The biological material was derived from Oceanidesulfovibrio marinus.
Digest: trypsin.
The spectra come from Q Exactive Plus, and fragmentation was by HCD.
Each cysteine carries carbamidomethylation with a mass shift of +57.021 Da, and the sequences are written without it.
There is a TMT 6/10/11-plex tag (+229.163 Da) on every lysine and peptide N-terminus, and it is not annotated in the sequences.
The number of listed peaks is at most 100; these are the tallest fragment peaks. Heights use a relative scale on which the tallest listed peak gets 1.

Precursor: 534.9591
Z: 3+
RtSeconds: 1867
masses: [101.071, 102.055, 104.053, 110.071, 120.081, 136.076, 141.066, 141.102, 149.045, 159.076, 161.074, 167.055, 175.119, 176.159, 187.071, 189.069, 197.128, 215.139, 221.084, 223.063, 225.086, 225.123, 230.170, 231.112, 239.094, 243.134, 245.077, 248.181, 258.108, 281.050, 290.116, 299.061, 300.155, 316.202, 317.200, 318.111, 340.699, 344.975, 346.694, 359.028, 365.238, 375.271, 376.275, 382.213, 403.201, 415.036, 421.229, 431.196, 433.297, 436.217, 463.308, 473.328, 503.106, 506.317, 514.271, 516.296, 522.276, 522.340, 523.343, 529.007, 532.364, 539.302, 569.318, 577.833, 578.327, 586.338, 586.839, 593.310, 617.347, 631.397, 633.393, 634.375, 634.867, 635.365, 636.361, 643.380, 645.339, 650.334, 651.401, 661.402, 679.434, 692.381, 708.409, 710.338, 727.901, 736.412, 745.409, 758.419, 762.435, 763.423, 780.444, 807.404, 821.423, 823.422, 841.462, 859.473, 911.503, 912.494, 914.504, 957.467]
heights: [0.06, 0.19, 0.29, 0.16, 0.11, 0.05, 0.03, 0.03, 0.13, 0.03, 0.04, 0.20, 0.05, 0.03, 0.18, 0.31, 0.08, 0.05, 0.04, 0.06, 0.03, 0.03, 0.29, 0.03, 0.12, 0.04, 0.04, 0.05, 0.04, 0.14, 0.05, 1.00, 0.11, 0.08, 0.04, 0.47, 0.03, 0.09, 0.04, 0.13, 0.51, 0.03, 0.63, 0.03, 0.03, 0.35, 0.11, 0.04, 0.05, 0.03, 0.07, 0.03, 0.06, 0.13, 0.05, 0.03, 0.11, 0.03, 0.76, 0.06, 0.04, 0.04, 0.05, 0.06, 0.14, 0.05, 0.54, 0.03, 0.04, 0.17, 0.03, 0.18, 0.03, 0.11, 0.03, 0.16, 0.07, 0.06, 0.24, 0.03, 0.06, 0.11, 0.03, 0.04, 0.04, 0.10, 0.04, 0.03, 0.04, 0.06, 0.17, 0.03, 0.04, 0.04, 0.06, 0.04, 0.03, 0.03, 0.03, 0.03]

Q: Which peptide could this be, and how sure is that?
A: MGELYEQFK (very strong, 98%)

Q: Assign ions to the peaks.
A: 101.071 [Q immonium]; 102.055 [E immonium]; 104.053 [M immonium]; 120.081 [F immonium]; 136.076 [Y immonium]; 230.170 [cleaved tag]; 300.155 [internal-GEL]; 376.275 [y1]; 382.213 [y4-NH3++]; 506.317 [y2-NH3]; 523.343 [y2]; 633.393 [y3-H2O]; 634.375 [y3-NH3]; 651.401 [y3]; 762.435 [y4-H2O]; 763.423 [y4-NH3]; 780.444 [y4]; 823.422 [b5]

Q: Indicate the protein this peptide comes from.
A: 4Fe-4S dicluster domain-containing protein (E8L03_10985, A0ABX6NFS2), residues 65 to 73; the same sequence is also encoded elsewhere (other genes: 1).

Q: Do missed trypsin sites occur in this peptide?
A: No site was missed.